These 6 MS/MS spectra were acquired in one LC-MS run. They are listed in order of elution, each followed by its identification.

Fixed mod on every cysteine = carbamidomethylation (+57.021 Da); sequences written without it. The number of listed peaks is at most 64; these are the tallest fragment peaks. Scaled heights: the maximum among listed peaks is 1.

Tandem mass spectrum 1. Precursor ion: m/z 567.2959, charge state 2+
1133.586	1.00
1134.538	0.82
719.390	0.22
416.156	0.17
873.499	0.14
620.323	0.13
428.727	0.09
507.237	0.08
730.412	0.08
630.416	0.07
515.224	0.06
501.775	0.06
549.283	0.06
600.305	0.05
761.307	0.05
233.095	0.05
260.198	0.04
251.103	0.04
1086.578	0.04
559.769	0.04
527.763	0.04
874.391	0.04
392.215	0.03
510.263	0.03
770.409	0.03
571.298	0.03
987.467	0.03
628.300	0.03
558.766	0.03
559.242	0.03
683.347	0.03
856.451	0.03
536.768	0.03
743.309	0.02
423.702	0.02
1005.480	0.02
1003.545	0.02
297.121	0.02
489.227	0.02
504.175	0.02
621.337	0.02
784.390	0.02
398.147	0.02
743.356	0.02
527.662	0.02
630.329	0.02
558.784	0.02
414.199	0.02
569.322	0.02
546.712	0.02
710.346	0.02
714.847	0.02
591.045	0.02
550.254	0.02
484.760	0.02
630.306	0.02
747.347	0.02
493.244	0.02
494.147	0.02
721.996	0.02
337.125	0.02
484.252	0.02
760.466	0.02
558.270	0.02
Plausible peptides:
* MENEKELIK - 0.90
Order not shown by the fragments: N3-E4, K5-E6
Fragment annotation: 233.095 is a(2), 260.198 is y(2), 501.775 is y(8)^2+, 504.175 is b(4), 558.784 is prec-NH3^2+, 630.416 is y(5), 743.309 is b(6)-H2O, 761.307 is b(6), 873.499 is y(7), 874.391 is b(7), 987.467 is b(8), 1133.586 is prec

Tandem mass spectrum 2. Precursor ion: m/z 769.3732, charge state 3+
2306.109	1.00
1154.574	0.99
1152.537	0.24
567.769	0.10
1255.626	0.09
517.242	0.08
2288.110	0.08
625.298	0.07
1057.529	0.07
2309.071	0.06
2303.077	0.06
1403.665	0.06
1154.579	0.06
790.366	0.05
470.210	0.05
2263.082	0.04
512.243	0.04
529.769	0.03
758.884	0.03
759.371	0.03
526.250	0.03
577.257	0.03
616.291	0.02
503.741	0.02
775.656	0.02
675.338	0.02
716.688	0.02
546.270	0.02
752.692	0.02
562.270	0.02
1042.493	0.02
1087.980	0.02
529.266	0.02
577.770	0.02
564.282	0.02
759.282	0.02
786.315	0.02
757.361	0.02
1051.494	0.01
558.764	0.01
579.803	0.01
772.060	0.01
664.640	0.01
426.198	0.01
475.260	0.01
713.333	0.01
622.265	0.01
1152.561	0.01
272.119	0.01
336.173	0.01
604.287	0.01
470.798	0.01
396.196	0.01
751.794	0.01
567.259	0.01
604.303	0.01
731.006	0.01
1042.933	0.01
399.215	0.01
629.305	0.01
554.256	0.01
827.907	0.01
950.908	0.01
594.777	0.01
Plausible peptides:
* GTAEAHHFSITPPGIDAESVNR - 0.90
Order not shown by the fragments: G1-T2, A3-I10, P13-G14, S19-R22
Fragment annotation: 475.260 is y(4), 517.242 is b(10)-H2O^2+, 526.250 is b(10)^2+, 529.266 is y(10)^2+, 567.769 is b(11)-H2O^2+, 604.303 is y(5), 616.291 is b(12)-H2O^2+, 625.298 is b(12)^2+, 675.338 is y(6), 716.688 is y(20)^3+, 758.884 is b(15)^2+, 790.366 is y(7), 1051.494 is b(10), 1057.529 is y(10), 1152.537 is b(11), 1154.579 is y(11), 1255.626 is y(12), 1403.665 is b(14), 2306.109 is prec

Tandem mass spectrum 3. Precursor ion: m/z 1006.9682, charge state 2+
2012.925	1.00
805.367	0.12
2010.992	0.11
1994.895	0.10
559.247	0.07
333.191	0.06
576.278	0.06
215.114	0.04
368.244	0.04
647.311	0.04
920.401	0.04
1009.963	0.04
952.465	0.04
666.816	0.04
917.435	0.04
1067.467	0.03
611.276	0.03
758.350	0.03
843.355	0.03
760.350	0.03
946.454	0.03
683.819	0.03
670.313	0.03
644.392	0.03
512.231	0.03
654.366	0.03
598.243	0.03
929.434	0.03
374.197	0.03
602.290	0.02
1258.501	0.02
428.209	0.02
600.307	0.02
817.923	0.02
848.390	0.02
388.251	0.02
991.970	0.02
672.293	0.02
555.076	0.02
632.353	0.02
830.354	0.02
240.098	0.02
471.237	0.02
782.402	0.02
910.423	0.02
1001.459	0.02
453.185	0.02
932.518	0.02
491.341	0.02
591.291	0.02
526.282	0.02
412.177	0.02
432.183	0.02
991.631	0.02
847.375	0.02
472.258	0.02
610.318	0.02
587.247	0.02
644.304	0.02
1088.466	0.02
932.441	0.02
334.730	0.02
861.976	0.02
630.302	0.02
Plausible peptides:
* GTVNGFAEAVFDSGADAAASR - 0.90
Order not shown by the fragments: G1-F6, E8-A9, S13-A18, A19-R21
Fragment annotation: 333.191 is y(3), 412.177 is b(5)-NH3, 559.247 is b(6)-NH3, 576.278 is b(6), 644.304 is y(7)-NH3, 647.311 is b(7), 683.819 is y(14)^2+, 758.350 is b(8)-H2O, 805.367 is y(9), 830.354 is b(9)-NH3, 847.375 is b(9), 920.401 is y(10), 929.434 is b(10)-NH3, 946.454 is b(10), 1067.467 is y(11), 2012.925 is prec

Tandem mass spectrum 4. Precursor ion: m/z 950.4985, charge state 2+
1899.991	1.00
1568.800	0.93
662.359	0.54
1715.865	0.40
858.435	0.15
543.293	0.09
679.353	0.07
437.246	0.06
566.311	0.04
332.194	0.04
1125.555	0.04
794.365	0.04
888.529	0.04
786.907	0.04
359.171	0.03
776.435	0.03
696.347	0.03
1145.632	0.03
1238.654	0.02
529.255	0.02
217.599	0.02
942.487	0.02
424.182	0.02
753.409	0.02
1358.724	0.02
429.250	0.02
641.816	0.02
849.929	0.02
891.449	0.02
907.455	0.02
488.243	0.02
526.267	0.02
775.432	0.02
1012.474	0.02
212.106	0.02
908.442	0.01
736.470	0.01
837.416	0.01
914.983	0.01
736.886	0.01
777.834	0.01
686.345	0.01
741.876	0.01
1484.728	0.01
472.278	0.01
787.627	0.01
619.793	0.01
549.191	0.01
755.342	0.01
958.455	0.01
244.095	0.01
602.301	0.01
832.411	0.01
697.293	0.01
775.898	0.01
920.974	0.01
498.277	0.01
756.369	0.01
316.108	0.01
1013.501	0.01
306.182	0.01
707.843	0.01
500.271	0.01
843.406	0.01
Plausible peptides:
* ALFPNPDQELLPGAYVR - 0.99
Order not shown by the fragments: P6-D7, Q8-E9, P12-A14, Y15-R17
Fragment annotation: 332.194 is b(3), 359.171 is int(FPN), 424.182 is int(PNPD), 429.250 is b(4), 437.246 is y(3), 526.267 is b(5)-NH3, 543.293 is b(5), 662.359 is y(6), 679.353 is y(12)^2+, 775.432 is y(7), 775.898 is y(14)-H2O^2+, 849.929 is y(15)-NH3^2+, 858.435 is y(15)^2+, 888.529 is y(8), 914.983 is y(16)^2+, 1012.474 is b(9), 1125.555 is b(10), 1145.632 is y(10), 1238.654 is b(11), 1568.800 is y(14), 1715.865 is y(15), 1899.991 is prec

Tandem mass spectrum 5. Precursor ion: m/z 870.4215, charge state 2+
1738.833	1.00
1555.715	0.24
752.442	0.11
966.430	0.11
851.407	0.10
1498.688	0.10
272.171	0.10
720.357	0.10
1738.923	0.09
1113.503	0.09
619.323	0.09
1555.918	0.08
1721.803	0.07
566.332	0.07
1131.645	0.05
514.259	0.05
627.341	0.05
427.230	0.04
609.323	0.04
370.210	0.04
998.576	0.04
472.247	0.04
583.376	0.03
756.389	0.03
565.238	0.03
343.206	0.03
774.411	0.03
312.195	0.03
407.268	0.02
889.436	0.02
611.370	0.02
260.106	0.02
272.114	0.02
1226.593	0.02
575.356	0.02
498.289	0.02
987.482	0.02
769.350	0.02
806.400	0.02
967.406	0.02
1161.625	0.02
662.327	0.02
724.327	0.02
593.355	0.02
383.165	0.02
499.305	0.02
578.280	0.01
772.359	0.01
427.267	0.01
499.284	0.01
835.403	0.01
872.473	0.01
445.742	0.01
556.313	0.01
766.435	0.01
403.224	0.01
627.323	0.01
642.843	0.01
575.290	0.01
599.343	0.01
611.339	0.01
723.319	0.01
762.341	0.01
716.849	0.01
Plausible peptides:
* ALGQGSLFDMTFEAPR - 0.99
Order not shown by the fragments: A1-L2, P15-R16
Fragment annotation: 272.171 is y(2), 343.206 is y(3), 370.210 is b(4), 427.230 is b(5), 472.247 is y(4), 514.259 is b(6), 619.323 is y(5), 627.341 is b(7), 720.357 is y(6), 756.389 is b(8)-H2O, 769.350 is y(14)-H2O^2+, 774.411 is b(8), 851.407 is y(7), 889.436 is b(9), 966.430 is y(8), 1113.503 is y(9), 1226.593 is y(10), 1498.688 is y(13), 1555.715 is y(14)

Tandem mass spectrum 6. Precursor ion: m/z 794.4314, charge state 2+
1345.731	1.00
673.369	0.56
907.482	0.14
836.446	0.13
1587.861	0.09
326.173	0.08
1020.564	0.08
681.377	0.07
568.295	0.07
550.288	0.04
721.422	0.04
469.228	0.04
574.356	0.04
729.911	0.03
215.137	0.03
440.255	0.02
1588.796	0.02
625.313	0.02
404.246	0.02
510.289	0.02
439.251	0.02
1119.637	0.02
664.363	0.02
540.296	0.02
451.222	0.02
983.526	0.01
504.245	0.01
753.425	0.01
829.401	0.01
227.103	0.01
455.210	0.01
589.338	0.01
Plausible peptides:
* ELPEVLADFGIIGSK - 0.99
Order not shown by the fragments: P3-E4, G10-I11, I12-K15
Fragment annotation: 215.137 is a(2), 227.103 is int(PE), 326.173 is int(PEV), 404.246 is y(4), 439.251 is int(LPEV), 451.222 is b(4)-H2O, 469.228 is b(4), 510.289 is int(PEVLA), 550.288 is b(5)-H2O, 568.295 is b(5), 574.356 is y(6), 625.313 is int(PEVLAD), 664.363 is y(13)-H2O^2+, 673.369 is y(13)^2+, 681.377 is b(6), 721.422 is y(7), 729.911 is y(14)^2+, 836.446 is y(8), 907.482 is y(9), 1020.564 is y(10), 1119.637 is y(11), 1345.731 is y(13), 1587.861 is prec

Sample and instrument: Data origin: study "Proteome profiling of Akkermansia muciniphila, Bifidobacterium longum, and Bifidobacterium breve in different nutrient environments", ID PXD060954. The sample comes from Akkermansia muciniphila ATCC BAA-835. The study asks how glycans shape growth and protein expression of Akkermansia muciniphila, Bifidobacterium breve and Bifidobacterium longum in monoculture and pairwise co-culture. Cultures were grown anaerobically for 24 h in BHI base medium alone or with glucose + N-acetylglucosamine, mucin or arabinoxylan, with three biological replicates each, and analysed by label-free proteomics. Recorded for this sample: strain: ATCC BAA-835; treatment: monoculture; medium: BHI base medium; material: cell pellet; time: 24 h. Cleavage enzyme: trypsin. Spectra from timsTOF Pro.